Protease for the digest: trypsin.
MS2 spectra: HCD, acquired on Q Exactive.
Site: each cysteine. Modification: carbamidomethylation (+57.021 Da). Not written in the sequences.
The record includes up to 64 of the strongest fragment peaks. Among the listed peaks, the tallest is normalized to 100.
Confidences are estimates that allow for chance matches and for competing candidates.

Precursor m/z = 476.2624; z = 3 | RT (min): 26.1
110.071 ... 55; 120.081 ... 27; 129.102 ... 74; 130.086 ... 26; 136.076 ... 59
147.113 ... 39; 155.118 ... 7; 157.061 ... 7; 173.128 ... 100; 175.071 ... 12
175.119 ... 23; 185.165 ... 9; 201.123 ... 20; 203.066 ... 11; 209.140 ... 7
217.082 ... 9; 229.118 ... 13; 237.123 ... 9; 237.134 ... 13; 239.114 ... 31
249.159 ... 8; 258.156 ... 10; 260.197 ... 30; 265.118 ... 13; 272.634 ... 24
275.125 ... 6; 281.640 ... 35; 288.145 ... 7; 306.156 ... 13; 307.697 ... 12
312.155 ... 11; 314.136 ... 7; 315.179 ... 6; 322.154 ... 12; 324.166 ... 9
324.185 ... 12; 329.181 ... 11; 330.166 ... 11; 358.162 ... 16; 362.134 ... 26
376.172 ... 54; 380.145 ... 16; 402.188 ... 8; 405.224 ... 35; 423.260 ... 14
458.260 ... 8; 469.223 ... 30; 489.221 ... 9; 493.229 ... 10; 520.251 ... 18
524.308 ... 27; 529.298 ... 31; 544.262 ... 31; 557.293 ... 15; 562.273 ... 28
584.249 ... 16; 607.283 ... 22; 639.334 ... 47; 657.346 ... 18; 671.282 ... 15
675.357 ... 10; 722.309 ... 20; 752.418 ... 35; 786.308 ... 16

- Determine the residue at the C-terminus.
  K (lysine).

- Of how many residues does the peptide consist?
  12 residues.

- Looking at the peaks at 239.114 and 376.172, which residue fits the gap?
  The gap comes to 137.058. The residue that fits is histidine (H), residue mass 137.059.

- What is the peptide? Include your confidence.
  THHVSILDTYIK
Probability correct: 0.99
Other possibilities: none in contention

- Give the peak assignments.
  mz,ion
173.128,SI-CO internal
129.102,y1-H2O
136.076,Y immonium
110.071,H immonium
376.172,b3
639.334,y5
147.113,y1
752.418,y6
281.640,b5²⁺
239.114,b2
544.262,b5-H2O
260.197,y2
562.273,b5
524.308,y4
362.134,DTY-H2O internal
130.086,y1-NH3
272.634,b5-H2O²⁺
201.123,SI internal
657.346,b6-H2O
358.162,b3-H2O
380.145,DTY internal
423.260,y3
229.118,b4-H2O²⁺
265.118,TY internal
237.134,HV internal
306.156,HVS-H2O internal
330.166,LDT internal
312.155,LDT-H2O internal
493.229,LDTY internal
675.357,b6
237.123,TY-CO internal
324.166,HVS internal
217.082,DT internal
209.140,HV-CO internal
275.125,HH internal

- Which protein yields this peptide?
  3-phosphoshikimate 1-carboxyvinyltransferase (aroA, A3DGD9, Acetivibrio thermocellus), residues 157 to 168.

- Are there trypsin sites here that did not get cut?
  None present.